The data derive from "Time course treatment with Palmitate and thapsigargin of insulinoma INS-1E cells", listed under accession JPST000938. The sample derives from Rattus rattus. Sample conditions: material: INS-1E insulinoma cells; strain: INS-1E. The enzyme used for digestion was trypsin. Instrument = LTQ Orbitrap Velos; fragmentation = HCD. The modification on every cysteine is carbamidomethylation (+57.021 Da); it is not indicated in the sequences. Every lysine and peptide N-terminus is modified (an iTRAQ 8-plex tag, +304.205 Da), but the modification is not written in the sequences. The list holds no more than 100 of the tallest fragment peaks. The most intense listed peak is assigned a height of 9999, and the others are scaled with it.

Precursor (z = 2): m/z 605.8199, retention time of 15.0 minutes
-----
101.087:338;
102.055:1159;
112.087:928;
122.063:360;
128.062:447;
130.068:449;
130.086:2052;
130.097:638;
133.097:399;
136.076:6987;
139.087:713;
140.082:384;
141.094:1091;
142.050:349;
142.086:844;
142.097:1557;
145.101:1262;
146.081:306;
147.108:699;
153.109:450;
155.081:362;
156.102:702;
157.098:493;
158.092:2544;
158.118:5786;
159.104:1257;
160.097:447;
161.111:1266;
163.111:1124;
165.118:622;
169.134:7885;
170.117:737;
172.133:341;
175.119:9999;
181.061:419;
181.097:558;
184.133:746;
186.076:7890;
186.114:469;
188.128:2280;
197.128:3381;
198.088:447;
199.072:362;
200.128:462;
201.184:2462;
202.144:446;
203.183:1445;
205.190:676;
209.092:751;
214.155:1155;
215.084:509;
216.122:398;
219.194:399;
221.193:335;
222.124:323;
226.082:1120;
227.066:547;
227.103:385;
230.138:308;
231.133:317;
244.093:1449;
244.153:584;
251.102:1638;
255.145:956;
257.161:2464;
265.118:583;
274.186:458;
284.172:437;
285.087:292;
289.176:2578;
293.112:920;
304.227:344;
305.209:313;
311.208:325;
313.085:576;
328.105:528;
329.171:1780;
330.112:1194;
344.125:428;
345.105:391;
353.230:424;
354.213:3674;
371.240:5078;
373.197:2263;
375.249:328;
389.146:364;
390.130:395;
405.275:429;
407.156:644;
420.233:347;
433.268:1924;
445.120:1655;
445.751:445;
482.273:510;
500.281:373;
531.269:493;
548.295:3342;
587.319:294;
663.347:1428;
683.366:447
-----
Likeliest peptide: QDYEPVR
Chance of being right: 99%
Modifications: only the fixed ones | Calculated mass: 1209.6297 Da | Mass error: -3.6 ppm | Protein match: Plasma membrane calcium-transporting ATPase 2 (Atp2b2, P11506) | Location: 582-588 | Residues whose order the peaks leave open: none
What each peak is:
mz,ion
102.055,E immonium
112.087,R-NH3 immonium
136.076,Y immonium
158.092,y1-NH3
175.119,y1
257.161,y2-NH3
274.186,y2
305.209,tag ion
353.230,y3-H2O
354.213,y3-NH3
371.240,y3
405.275,a1
433.268,b1
482.273,y4-H2O
500.281,y4
531.269,b2-NH3
548.295,b2
663.347,y5
683.366,a3